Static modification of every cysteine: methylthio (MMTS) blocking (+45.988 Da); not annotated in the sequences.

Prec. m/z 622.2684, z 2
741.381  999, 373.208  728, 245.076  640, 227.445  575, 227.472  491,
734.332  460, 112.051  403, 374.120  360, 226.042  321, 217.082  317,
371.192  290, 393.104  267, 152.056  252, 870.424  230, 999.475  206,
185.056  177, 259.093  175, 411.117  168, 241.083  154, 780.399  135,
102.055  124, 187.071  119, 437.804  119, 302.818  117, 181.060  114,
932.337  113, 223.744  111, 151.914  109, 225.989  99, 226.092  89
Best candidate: DEEEPDGVPEK
Posterior probability: 90%
Molecular formula: C51H78N12O24 | Monoisotopic mass: 1242.5252 Da | Neutral mass: 1242.522 Da | Stretches of unproven order: D1-E2, P5-V8, P9-K11
Interpreted peaks: 102.055 imm. E, 217.082 a2+, 241.083 int EE-H2O, 245.076 b2+, 259.093 int EE, 371.192 y7++, 373.208 y3+, 374.120 b3+, 741.381 y7+, 870.424 y8+, 999.475 y9+

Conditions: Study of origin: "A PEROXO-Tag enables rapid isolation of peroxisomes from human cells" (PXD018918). Taxonomy: Homo sapiens. The study introduces a peroxisome-targeted 3XHA epitope tag (PEROXO-Tag) and an anti-HA immunoprecipitation workflow for rapid isolation of peroxisomes from HEK293T cells, characterised by proteomics. Experimental condition: strain: HEK293T; material: whole-cell lysate; extract: none (whole-cell digest); pool: Control-PEROXO and HA-PEROXO cells combined, high pH fractionated. The proteins underwent trypsin digestion. The data come from Q Exactive HF-X.